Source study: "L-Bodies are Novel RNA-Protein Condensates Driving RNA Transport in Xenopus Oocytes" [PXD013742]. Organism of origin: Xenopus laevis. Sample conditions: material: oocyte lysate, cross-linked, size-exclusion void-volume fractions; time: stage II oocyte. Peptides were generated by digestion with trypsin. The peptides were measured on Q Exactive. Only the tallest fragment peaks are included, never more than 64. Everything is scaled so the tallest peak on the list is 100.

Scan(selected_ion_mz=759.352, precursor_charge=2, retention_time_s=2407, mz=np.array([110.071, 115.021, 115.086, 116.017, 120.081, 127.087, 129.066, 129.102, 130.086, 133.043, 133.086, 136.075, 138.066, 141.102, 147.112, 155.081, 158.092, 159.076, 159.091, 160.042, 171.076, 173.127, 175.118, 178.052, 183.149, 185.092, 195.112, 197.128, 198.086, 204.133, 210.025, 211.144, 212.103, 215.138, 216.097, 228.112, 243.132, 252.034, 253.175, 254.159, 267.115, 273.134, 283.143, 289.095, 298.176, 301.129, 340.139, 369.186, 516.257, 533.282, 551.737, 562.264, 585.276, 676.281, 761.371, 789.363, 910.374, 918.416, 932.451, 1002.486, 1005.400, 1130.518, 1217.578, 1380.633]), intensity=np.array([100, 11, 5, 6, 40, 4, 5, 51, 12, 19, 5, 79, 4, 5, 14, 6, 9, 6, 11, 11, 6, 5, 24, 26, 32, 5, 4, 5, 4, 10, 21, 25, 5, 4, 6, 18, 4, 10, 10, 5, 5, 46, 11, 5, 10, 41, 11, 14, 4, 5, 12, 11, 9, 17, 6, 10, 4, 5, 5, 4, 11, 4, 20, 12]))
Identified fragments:
m/z 175.118: y1+ +R
m/z 1002.486: y7+
m/z 1217.578: y9+ +SQ
m/z 1380.633: y10+ +Y
m/z 301.129: b2+ +HY
m/z 158.092: y1-NH3+
m/z 273.134: a2+
m/z 110.071: immonium H
m/z 136.075: immonium Y
m/z 159.091: immonium W
ID: HYSQAMYWLYR (prob. 90%)
Elemental formula: C72H96N18O17S
Matched intensity: 38%
Bond coverage: 4 of 10
Order not shown by the fragments: S3-Q4, A5-Y10